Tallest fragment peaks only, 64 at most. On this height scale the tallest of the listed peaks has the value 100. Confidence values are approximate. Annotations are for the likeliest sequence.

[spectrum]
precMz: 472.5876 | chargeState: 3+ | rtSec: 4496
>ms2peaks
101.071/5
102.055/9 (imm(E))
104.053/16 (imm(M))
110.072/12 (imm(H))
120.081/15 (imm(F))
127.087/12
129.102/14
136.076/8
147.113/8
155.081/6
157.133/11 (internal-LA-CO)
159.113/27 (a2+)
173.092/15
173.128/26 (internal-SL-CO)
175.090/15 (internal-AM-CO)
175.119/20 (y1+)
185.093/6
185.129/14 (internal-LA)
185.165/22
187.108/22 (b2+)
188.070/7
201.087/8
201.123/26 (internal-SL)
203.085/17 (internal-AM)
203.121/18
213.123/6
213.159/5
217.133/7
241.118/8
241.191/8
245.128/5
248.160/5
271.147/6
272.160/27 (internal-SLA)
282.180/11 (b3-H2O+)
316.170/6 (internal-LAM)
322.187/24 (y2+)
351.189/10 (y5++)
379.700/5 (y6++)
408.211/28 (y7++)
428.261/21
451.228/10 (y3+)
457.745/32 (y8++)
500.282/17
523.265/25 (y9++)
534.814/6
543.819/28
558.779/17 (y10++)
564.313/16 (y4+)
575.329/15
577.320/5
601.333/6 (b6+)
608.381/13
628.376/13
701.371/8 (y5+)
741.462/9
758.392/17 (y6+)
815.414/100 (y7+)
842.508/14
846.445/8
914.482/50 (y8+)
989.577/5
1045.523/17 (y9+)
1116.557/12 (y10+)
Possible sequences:
1) VSLAMVGGHLEFR: near certain, 99%
PTMs: none
Source protein: Basement membrane-specific heparan sulfate proteoglycan core protein (HSPG2, P98160)
Location: 3980-3992
Neutral mass: 1414.741 Da
Order not shown by the fragments: V1-S2

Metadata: Species: Homo sapiens. Precursor fragmentation: HCD.